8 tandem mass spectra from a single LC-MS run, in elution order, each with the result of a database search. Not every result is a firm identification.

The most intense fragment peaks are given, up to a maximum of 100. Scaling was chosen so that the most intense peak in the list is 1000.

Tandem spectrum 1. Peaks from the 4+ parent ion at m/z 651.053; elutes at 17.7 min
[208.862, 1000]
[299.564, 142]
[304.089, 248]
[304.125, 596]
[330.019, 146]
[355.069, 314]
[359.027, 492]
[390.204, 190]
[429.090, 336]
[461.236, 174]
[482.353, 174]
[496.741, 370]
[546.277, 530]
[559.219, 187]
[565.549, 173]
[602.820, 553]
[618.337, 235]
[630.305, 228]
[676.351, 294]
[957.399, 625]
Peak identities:
b9^2+: 496.741
b10^2+: 546.277
y4: 559.219
b11^2+: 602.820
b5: 630.305
b12^2+: 676.351
y8: 957.399
Peptide call: LNQHHPGHAVIFM[Oxidation]GSPSDVDHC[Carbamidomethyl]K isolated at M+2
ID confidence: 0.90

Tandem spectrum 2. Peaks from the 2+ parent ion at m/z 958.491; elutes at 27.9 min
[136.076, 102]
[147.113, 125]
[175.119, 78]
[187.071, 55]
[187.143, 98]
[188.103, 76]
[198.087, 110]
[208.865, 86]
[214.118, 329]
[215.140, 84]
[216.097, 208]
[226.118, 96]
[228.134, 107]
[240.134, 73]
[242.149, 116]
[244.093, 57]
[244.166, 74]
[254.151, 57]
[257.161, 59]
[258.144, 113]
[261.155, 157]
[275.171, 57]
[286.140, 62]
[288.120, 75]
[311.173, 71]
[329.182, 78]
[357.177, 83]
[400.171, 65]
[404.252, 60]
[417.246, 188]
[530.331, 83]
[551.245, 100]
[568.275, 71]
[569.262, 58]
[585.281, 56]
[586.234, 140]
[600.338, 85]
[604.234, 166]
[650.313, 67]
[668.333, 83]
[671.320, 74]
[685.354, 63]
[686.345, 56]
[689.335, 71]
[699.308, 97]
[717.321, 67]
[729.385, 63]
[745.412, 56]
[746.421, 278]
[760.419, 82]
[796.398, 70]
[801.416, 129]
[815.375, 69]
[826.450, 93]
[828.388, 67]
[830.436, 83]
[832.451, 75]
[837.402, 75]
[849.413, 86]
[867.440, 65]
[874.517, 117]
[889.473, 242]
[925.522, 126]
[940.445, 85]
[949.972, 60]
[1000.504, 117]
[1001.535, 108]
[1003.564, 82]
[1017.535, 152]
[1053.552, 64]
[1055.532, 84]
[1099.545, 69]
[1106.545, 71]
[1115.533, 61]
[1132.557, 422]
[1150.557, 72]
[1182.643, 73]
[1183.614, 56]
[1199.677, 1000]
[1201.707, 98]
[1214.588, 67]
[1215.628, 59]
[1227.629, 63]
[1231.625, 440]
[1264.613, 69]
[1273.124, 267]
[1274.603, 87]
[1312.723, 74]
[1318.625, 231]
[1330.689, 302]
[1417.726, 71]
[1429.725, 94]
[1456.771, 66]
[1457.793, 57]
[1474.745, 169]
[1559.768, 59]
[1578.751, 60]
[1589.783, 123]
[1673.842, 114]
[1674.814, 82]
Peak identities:
y1: 147.113
b2: 242.149
y2-H2O: 258.144
a3: 329.182
b3: 357.177
y3: 404.252
b5: 585.281
y6: 760.419
y14^2+: 837.402
y11: 1330.689
y12: 1429.725
y14: 1673.842
Peptide call: LQDEVDDVQLNLEKEK isolated at M+1
ID confidence: 0.55

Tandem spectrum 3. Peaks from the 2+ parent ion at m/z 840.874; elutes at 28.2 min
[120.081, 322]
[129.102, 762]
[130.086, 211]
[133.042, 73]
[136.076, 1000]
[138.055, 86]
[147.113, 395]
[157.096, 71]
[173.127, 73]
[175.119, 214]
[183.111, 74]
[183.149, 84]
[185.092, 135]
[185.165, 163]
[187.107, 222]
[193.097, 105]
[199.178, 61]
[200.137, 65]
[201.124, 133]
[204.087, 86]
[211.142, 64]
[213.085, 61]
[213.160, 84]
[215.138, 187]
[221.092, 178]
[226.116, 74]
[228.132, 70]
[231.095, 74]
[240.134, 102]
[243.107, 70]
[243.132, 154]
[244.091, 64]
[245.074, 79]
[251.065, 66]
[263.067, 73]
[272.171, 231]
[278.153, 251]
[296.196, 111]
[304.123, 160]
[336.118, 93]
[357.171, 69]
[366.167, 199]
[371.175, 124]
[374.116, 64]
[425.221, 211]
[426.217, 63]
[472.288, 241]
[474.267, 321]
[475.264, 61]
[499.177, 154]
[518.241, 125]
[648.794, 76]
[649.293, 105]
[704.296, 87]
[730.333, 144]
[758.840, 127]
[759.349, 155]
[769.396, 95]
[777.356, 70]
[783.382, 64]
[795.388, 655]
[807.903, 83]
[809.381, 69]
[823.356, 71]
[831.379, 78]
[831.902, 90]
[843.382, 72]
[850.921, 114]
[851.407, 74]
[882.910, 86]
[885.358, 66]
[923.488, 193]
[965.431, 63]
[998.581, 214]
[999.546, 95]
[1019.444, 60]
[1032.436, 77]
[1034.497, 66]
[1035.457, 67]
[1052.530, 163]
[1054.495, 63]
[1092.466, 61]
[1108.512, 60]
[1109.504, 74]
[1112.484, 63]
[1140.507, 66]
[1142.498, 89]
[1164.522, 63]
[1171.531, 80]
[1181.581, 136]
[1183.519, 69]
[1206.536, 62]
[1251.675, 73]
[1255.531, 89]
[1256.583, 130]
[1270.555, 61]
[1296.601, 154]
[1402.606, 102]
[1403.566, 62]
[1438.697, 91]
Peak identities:
immonium F: 120.081
y1-H2O: 129.102
y1-NH3: 130.086
immonium C(cam): 133.042
immonium Y: 136.076
y1: 147.113
a2: 193.097
b2: 221.092
y2: 278.153
int GYD: 336.118
int PC[Carbamidomethyl]I: 371.175
int DEE: 374.116
y3: 425.221
b4: 499.177
int PC[Carbamidomethyl]IF: 518.241
y10^2+: 648.794
y10^2+ isotope: 649.293
y11^2+: 730.333
y12^2+: 758.840
y6: 795.388
p-H2O^2+: 831.379
b7: 885.358
y7: 923.488
y8-H2O: 1034.497
y8: 1052.530
y9-NH3: 1164.522
y9: 1181.581
b10: 1255.531
y10: 1296.601
b11: 1402.606
Peptide call: YGYDEEKPC[Carbamidomethyl]IFMK isolated at M+1
ID confidence: 0.99

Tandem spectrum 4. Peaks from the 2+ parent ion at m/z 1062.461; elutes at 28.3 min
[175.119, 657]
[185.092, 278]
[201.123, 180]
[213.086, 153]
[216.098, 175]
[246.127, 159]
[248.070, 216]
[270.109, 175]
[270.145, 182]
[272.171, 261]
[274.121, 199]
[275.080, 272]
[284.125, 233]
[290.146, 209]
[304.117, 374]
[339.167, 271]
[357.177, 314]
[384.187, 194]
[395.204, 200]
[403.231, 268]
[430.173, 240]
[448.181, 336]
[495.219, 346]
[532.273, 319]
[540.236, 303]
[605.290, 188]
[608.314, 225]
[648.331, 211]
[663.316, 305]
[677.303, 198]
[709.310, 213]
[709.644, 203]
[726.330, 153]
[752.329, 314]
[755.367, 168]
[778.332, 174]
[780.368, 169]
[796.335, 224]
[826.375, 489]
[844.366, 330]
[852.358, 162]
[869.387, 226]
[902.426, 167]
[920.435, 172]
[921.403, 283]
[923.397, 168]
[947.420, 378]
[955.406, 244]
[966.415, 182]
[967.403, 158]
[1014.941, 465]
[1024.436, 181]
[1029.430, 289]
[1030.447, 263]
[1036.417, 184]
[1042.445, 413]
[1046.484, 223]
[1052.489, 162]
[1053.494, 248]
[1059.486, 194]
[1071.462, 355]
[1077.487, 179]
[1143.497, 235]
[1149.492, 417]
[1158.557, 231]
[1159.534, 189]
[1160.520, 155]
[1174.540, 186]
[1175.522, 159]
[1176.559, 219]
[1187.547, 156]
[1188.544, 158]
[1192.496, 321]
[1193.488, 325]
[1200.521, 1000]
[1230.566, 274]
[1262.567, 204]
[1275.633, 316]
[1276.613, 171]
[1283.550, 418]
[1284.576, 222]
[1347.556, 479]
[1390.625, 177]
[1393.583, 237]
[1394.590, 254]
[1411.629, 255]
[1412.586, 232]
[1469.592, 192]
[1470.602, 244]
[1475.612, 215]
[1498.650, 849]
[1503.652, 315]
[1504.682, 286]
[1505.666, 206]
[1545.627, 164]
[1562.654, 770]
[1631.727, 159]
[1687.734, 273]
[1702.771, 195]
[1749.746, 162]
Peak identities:
y1: 175.119
b2: 201.123
b3-H2O: 270.145
y2: 290.146
y3: 403.231
b4-H2O: 430.173
b4: 448.181
y4: 532.273
y5: 663.316
y6: 826.375
b8: 923.397
y8-H2O: 1024.436
y8: 1042.445
y9: 1143.497
y10: 1200.521
y11-CH4SO: 1283.550
y11: 1347.556
y12: 1475.612
y13-CH4SO: 1498.650
y13-NH3: 1545.627
y13: 1562.654
Peptide call: ISSC[Carbamidomethyl]ISQM[Oxidation]GTSEYMEIDR isolated at M+1
ID confidence: 0.99

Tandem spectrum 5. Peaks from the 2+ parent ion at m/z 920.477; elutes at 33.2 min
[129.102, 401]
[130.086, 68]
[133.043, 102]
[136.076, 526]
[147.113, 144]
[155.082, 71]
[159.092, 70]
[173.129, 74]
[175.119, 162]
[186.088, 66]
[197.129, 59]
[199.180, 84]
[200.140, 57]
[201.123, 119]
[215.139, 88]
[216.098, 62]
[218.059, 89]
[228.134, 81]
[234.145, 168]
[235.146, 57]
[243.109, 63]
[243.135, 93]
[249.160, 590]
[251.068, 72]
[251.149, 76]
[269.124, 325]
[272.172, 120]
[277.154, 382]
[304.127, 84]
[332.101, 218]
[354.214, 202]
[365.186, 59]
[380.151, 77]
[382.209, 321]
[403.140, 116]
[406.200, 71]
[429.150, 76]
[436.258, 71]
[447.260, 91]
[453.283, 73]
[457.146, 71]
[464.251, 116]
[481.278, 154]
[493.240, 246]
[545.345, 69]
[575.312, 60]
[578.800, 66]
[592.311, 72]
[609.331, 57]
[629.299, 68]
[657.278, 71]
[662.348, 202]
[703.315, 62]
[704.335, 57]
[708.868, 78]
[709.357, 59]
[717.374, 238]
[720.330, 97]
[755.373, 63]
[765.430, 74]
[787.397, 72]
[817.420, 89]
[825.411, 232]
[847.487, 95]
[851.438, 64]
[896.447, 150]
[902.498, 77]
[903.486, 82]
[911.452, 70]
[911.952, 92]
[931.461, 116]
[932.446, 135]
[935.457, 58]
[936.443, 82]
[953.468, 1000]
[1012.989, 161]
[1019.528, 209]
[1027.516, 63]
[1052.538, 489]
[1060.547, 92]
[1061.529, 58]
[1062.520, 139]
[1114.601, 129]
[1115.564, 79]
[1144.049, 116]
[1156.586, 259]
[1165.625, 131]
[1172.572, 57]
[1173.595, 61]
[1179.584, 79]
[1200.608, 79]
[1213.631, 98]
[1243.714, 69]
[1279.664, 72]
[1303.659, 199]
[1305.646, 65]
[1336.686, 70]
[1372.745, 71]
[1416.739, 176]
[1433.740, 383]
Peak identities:
y1-H2O: 129.102
y1-NH3: 130.086
immonium Y: 136.076
y1: 147.113
int PG: 155.082
int NL-CO: 200.140
int LE-CO: 215.139
int SQ: 216.098
int NL: 228.134
y2: 234.145
int QN: 243.109
int LE: 243.135
a2: 249.160
int PGN: 269.124
b2: 277.154
int PGNL: 382.209
b3: 406.200
y4: 447.260
int PGNLV: 481.278
y5: 575.312
y6: 662.348
y14-NH3^2+: 708.868
y14^2+: 717.374
b7: 787.397
y7: 825.411
y8: 896.447
p-NH3^2+: 911.452
p-NH3^2+ isotope: 911.952
y9-H2O: 935.457
y9-NH3: 936.443
y9: 953.468
y10: 1052.538
y11: 1165.625
y12: 1279.664
y13: 1336.686
y14: 1433.740
Peptide call: YLEPGNLVGAYSQNVSK isolated at M+1
ID confidence: 0.90

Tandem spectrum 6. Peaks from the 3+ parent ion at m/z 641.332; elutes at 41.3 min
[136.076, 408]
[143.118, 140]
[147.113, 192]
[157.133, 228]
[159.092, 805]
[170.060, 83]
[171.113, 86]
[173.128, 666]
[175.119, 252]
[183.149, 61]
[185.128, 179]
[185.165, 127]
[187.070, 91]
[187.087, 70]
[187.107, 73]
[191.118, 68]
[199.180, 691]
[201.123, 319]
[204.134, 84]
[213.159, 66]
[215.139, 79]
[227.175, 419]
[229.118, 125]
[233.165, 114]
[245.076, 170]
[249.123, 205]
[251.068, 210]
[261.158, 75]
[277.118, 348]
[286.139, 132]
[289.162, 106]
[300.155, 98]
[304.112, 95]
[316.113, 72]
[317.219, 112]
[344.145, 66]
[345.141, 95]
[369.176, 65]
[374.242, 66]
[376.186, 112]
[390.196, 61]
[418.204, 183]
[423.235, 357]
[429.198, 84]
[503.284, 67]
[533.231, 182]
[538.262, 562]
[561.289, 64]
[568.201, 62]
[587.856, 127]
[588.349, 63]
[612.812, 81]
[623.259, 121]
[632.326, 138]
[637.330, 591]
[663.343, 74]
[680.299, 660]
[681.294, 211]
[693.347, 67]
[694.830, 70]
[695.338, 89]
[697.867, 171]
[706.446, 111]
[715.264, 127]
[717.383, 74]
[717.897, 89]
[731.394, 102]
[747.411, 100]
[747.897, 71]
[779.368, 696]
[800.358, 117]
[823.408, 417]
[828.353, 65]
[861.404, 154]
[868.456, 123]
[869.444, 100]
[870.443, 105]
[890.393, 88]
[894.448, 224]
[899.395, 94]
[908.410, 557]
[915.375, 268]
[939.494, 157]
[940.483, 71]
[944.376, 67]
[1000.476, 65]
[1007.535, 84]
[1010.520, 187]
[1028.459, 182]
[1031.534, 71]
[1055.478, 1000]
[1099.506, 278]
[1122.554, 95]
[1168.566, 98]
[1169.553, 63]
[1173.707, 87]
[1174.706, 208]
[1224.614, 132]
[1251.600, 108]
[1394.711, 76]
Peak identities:
y1: 147.113
a2: 157.133
b2: 185.128
y2-NH3: 187.107
y2: 204.134
b3: 300.155
y3: 317.219
b4: 429.198
y5: 561.289
y12^2+: 612.812
y6: 632.326
y14^2+: 697.867
y7: 731.394
y15^2+: 747.411
y8: 868.456
y17^2+: 869.444
b9-H2O: 894.448
y9: 939.494
y10: 1010.520
y12: 1224.614
y14: 1394.711
Peptide call: LADEVGIDVAAHVAEDLGK
ID confidence: 0.90

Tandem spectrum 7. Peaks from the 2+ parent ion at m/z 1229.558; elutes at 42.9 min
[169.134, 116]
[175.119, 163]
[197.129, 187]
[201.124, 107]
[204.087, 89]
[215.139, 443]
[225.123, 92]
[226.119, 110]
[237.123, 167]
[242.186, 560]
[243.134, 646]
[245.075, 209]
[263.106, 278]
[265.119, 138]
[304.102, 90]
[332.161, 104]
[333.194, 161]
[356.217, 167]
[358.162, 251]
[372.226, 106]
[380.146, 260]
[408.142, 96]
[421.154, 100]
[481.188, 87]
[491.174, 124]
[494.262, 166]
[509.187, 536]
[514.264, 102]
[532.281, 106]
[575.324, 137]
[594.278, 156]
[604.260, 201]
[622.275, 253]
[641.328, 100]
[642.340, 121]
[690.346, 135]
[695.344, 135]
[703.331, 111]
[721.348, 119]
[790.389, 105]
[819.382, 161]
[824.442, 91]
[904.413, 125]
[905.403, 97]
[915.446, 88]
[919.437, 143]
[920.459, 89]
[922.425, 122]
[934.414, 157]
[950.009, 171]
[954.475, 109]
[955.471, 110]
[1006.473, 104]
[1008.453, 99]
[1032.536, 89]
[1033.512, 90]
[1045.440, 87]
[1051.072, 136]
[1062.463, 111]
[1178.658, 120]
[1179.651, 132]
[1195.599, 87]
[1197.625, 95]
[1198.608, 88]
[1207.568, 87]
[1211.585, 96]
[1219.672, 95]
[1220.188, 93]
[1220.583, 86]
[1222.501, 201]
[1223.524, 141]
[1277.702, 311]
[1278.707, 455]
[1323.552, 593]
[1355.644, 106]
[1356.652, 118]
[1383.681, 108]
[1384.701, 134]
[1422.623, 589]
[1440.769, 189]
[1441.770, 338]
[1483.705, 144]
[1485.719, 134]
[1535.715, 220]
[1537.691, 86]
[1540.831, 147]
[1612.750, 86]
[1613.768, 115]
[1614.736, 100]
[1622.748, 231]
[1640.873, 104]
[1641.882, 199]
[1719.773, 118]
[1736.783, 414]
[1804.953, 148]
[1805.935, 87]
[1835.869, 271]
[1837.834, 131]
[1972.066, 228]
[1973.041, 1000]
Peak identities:
a2: 237.123
b2: 265.119
y2: 333.194
int DEI: 358.162
b3: 380.146
int YDE: 408.142
b4-H2O: 491.174
b4: 509.187
y4: 575.324
a5: 594.278
b5-H2O: 604.260
b5: 622.275
y5: 690.346
b6-H2O: 703.331
b6: 721.348
y6: 819.382
b8-H2O: 904.413
b8-NH3: 905.403
b8: 922.425
y7: 934.414
y8-NH3: 1045.440
y8: 1062.463
y9: 1222.501
y10: 1323.552
y11: 1422.623
y12: 1535.715
y13: 1622.748
y14-NH3: 1719.773
y14: 1736.783
y15: 1835.869
Peptide call: TYDEIVNSIVTC[Carbamidomethyl]QDEDELWK isolated at M+1
ID confidence: 0.99

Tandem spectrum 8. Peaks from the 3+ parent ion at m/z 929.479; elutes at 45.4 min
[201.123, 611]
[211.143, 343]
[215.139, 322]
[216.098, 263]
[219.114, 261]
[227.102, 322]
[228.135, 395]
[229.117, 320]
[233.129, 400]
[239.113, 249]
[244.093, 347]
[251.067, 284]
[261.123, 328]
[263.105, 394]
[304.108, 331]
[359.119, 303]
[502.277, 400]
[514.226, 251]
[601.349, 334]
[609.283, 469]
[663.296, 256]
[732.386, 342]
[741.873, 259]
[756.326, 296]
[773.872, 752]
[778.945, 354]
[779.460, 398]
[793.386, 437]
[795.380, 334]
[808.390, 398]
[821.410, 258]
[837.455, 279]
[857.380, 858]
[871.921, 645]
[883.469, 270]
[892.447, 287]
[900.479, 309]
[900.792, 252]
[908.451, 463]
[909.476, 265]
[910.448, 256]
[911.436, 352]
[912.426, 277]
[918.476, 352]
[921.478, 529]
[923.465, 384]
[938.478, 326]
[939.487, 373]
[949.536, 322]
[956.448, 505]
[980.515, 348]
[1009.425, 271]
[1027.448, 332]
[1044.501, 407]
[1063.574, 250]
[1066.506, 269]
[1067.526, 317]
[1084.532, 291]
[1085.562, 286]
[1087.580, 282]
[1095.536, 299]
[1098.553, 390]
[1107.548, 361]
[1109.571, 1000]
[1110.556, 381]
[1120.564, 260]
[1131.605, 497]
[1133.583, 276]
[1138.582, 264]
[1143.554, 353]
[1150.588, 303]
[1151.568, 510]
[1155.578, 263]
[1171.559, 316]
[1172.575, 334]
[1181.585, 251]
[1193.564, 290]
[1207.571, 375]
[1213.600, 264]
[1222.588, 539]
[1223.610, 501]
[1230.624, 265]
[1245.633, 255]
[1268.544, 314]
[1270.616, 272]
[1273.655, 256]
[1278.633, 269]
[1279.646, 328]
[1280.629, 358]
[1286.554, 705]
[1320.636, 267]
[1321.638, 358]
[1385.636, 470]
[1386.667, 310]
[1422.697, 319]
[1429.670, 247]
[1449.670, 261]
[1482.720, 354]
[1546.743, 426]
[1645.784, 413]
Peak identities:
b2: 239.113
b14^2+: 732.386
y7: 821.410
y8: 908.451
y10: 1151.568
y24^2+: 1273.655
y12: 1321.638
y13: 1422.697
Peptide call: HTASLIFLHGLGDTGLGWSAGFEEIR isolated at M+2
ID confidence: 0.35

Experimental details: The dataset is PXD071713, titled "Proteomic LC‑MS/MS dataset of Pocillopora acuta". Sample: Pocillopora acuta. Recorded for this sample: material: whole larvae (pool of 10); time: stage 4 settler. The protease here was trypsin. For these measurements the instrument was Q Exactive HF and fragmentation was done by HCD.